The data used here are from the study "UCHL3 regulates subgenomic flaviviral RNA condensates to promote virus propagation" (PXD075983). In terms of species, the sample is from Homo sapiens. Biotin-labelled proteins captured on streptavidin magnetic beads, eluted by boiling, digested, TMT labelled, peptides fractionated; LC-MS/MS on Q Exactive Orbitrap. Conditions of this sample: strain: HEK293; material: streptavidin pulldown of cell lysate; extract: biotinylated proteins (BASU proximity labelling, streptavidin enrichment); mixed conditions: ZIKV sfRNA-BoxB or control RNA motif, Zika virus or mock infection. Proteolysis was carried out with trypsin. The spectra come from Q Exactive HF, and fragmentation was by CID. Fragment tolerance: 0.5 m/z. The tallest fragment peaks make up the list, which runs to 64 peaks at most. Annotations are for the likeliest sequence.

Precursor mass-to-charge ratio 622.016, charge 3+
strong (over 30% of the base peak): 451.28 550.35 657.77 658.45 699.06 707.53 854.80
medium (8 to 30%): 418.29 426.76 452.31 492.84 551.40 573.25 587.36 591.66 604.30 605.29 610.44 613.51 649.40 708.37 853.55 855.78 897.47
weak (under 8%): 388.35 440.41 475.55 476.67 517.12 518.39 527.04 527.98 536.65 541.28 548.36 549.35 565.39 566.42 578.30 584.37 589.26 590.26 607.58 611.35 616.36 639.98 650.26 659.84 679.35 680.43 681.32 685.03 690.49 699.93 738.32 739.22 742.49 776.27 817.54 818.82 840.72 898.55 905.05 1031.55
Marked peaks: 451.28 [y1 +K[TMTpro]], 550.35 [y2 +V], 679.35 [y3 +E], 418.29 [b1 +[TMTpro]-L], 565.39 [b2 +F], 897.47 [b6], 492.84 [b7²⁺ +S], 657.77 [b10²⁺ +SNE], 707.53 [b11²⁺ +V], 452.31 [y1 M+1], 551.40 [y2 M+1], 898.55 [b6 M+1]
Rank 1: [TMTpro]-LFSSSASSNEVK[TMTpro]
Match probability: 0.99
Alternatives: n/a
Theoretical neutral mass: 1863.0235 Da; Intensity explained: 40%; Backbone bonds with an ion: 7 of 11; Organism: Homo sapiens